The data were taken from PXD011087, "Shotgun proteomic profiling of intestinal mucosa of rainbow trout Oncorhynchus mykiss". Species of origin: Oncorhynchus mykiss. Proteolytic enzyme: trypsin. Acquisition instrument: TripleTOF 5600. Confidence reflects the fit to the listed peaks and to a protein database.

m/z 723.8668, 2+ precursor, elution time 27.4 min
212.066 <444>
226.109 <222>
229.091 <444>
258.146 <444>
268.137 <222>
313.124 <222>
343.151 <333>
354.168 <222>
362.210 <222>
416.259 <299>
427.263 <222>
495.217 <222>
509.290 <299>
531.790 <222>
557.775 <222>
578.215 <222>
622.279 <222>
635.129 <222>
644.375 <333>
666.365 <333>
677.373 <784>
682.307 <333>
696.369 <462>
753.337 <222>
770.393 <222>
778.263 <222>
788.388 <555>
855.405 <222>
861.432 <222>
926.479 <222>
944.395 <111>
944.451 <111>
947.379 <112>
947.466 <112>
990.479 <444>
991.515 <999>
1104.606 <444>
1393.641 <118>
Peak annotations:
ion	m/z
y_3 +SQK	362.210
y_6 +PAF	677.373
y_9 +GKE	991.515
y_10 +I	1104.606
b_2 +NN	229.091
b_7	770.393
y_2-NH3	258.146
y_7-H2O	788.388
b_2-NH3	212.066
Possible peptides:
1. NNNIGKEPAFSQK, highly likely, 90%
Formula: C62H99N19O21; Precursor mass error: -5.0 ppm; Explained intensity: 40%; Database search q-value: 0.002; Neutral mass: 1445.719 Da